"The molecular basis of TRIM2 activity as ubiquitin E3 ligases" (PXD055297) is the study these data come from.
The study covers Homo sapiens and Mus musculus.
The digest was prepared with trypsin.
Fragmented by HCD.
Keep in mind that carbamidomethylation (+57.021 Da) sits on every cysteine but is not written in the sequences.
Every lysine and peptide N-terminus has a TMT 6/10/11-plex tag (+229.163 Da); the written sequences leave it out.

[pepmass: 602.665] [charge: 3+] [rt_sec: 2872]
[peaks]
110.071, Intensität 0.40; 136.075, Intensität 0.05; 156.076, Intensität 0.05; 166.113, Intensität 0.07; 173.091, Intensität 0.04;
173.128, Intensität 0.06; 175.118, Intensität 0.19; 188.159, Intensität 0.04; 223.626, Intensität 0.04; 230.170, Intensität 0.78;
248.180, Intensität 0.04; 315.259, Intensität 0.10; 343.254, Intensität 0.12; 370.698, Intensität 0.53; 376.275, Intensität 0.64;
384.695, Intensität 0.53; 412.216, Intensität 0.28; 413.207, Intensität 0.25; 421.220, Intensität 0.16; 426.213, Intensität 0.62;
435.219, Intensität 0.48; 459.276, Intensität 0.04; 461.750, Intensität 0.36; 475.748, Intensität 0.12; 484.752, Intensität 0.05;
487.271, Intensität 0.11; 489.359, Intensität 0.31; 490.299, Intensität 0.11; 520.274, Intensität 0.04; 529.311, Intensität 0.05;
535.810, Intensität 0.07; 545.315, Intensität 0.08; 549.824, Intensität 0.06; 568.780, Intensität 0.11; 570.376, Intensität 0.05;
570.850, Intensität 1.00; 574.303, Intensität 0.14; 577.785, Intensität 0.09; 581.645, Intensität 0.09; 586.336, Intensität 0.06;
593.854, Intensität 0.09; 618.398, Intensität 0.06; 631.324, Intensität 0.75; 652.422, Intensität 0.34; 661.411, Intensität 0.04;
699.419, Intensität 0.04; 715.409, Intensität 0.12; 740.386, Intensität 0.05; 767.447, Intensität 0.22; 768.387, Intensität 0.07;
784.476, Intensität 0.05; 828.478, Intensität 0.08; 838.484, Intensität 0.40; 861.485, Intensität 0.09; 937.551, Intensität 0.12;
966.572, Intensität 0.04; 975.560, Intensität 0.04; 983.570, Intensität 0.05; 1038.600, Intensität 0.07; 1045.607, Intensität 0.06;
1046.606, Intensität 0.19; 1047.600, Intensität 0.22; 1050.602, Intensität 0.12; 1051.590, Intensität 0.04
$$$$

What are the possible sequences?
AGESGHTVADYLK 0.99

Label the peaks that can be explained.
230.17 (tag ion); 631.32 (b5); 376.28 (y1); 426.21 (b7-H2O++); 384.70 (b6++); 435.22 (b7++); 838.48 (y5); 110.07 (Imm-H); 652.42 (y3); 489.36 (y2); 767.45 (y4); 574.30 (b4); 937.55 (y6); 475.75 (b8-H2O++); 487.27 (b3); 568.78 (b10-H2O++); 577.79 (b10++); 1038.60 (y7); 768.39 (b6); 484.75 (b8++); 740.39 (a6); 136.08 (Imm-Y); 520.27 (b9++); 459.28 (a3)

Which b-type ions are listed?
b3, b4, b5, b6, b7, b8, b9 and b10.

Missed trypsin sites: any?
No, none.